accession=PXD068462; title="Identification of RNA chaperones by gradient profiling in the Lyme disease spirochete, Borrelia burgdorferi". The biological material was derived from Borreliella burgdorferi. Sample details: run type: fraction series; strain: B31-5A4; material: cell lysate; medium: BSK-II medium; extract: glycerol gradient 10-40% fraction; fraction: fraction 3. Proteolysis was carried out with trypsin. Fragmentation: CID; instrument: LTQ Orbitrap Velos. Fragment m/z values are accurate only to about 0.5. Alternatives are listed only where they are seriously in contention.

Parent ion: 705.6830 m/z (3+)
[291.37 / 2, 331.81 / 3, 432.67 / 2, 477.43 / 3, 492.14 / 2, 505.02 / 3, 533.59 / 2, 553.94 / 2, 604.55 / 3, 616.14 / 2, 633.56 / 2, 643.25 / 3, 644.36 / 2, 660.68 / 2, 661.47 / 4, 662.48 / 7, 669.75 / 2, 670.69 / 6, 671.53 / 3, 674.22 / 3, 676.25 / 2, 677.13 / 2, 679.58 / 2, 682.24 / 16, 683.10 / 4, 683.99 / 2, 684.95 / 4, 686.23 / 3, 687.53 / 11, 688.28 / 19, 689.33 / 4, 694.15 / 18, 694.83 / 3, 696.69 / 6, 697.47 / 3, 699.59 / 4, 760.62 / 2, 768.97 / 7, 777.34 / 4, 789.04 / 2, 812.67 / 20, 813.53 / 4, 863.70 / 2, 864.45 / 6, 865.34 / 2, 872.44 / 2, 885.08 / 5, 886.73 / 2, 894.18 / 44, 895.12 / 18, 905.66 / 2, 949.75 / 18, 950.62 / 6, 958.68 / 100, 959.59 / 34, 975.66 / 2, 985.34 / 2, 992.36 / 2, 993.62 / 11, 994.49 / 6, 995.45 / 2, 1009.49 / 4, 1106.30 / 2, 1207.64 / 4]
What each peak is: y3 +SGK (291.37), y5 +SV (477.43), y7 +GK (662.48), y9 +SD (864.45), y10 +E (993.62), y12 +TI (1207.64), y12++ (604.55), y15++ +SEI (768.97), y16++ +S (812.67), y17++ +Y (894.18), y18++ +E (958.68), y19+++ +K (682.24), b4 (492.14), b9 (1009.49), y18-H2O++ (949.75), y9 iso1 (865.34), y10 iso1 (994.49)
Assignment: AKEYSSEITIESDGKSVSGK [99%]
Modifications: none
Calculated monoisotopic mass: 2114.0379 Da
Precursor error: -5.1 ppm
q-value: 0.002
Source protein: Phosphocarrier protein HPr (ptsH, O51507)
Location: 26-45
Organism: Borreliella burgdorferi
Observed mass: 2114.027 Da
Residues whose order the peaks leave open: S6-I8, S12-D13, G14-K15, S16-V17, S18-K20